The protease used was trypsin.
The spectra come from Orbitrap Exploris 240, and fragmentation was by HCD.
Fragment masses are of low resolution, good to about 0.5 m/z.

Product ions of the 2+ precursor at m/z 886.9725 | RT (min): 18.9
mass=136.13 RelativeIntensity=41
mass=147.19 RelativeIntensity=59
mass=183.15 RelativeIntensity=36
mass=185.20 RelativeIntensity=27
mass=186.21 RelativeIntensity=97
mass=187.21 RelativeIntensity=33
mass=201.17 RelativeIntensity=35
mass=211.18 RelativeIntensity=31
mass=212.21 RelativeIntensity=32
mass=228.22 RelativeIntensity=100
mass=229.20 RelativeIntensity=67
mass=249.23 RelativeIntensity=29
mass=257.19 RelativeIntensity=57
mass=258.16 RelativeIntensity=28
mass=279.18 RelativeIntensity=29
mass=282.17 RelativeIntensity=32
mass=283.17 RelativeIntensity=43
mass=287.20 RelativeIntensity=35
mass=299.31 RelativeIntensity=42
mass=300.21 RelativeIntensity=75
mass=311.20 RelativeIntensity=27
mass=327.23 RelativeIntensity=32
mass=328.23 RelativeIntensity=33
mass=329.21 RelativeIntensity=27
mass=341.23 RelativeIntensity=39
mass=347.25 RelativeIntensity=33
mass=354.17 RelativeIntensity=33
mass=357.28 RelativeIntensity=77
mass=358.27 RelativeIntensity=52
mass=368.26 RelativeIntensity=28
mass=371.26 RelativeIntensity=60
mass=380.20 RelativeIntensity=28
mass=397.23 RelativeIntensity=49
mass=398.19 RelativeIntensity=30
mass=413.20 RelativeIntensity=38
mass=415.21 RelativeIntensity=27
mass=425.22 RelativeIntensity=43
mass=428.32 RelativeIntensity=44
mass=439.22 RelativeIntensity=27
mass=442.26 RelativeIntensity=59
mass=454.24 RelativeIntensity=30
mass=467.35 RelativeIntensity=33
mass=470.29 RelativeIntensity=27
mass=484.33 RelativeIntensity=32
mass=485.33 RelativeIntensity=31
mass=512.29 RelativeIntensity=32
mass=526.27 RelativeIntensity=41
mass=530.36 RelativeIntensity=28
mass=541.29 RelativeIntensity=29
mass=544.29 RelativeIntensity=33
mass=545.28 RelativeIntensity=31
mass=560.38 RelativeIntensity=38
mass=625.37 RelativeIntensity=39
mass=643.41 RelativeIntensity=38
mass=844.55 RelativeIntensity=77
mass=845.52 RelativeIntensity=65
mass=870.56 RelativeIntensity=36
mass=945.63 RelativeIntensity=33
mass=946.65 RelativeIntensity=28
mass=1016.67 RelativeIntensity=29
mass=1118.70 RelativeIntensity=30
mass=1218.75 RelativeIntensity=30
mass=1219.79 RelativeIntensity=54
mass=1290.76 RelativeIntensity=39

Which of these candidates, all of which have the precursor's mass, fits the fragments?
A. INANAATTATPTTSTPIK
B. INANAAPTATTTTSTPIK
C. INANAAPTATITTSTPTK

Option A.

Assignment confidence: confident, 99%
Peak annotations:
y(1) 147.19
b(2)-NH3 211.18
b(2) 228.22
b(3)-NH3 282.17
b(3) 299.31
y(3) 357.28
b(4) 413.20
b(5) 484.33
y(8) 844.55
y(9) 945.63
y(10) 1016.67
y(12) 1218.75